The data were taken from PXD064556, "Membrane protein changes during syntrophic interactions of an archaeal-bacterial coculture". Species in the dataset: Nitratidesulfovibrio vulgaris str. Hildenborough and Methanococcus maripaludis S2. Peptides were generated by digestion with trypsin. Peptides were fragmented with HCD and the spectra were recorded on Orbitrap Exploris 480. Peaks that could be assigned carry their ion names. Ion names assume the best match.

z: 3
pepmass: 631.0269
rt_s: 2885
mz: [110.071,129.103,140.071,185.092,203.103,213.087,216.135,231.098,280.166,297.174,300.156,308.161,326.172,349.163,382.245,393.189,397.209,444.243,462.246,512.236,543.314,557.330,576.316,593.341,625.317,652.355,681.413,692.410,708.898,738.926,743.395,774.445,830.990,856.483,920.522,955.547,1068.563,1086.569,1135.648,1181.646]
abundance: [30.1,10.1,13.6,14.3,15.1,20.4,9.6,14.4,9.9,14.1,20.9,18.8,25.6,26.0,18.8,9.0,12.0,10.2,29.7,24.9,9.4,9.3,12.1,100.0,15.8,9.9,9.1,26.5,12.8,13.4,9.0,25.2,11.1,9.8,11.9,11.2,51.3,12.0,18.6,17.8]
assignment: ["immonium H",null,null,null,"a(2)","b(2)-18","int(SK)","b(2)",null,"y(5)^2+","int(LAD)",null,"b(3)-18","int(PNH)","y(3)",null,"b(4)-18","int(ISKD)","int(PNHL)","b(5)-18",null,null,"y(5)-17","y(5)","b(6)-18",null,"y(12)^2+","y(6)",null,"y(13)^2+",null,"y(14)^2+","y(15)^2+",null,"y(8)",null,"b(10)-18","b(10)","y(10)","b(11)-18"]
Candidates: {"ETLADLISKDIVPNHLL": "99%"}
Mods: none
Mass error: +6.7 ppm
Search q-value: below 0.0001
Protein: Diaminopimelate decarboxylase (lysA, Q6LXZ3)
Precursor neutral mass: 1890.059 Da